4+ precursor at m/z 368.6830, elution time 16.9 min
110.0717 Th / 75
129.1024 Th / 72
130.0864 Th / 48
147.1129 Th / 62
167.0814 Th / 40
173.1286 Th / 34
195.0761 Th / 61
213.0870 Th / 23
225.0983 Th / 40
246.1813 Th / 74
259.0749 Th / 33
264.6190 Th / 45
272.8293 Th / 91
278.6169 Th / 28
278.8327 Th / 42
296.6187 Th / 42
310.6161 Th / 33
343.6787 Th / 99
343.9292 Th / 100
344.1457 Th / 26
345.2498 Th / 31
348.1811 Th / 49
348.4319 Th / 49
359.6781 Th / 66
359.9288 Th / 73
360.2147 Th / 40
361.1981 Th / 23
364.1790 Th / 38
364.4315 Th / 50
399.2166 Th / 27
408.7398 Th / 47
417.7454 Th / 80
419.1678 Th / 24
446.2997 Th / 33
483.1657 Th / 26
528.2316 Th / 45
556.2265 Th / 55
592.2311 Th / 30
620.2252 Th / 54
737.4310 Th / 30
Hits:
1. EM[Oxidation]SHHPPGHTVVK	almost certain
Precursor mass error: -0.6 ppm
Cleavages seen: 7 of 12
Protein: Sarcoplasmic reticulum histidine-rich calcium-binding protein (HRC, P23327)
Position in protein: 460-472
Protein's organism: Homo sapiens
Measured neutral mass: 1470.703 Da
Residues the ladder does not order: E1-M2, S3-H5, P7-H9
Interpreted peaks: y(1) (147.11), y(2) (246.18), y(3) (345.25), y(3)++ (173.13), y(4) (446.30), y(7) (737.43), y(8)++ (417.75), y(8)+++ (278.83), y(11)+++ (399.22), y(1)-H2O (129.10), y(1)-NH3 (130.09), y(7)-H2O++ (360.21), y(8)-H2O++ (408.74), b(2)-CH4SO (213.09), b(2)-H2O (259.07), b(4)-H2O (483.17), b(5)-H2O (620.23), b(5)-H2O++ (310.62), parent-H2O++++ (364.18), int(SH) (225.10), H immonium (110.07), parent-H2O++++ isotope (364.43)

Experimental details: Species sampled: Homo sapiens. For digestion, trypsin was used. These are HCD spectra.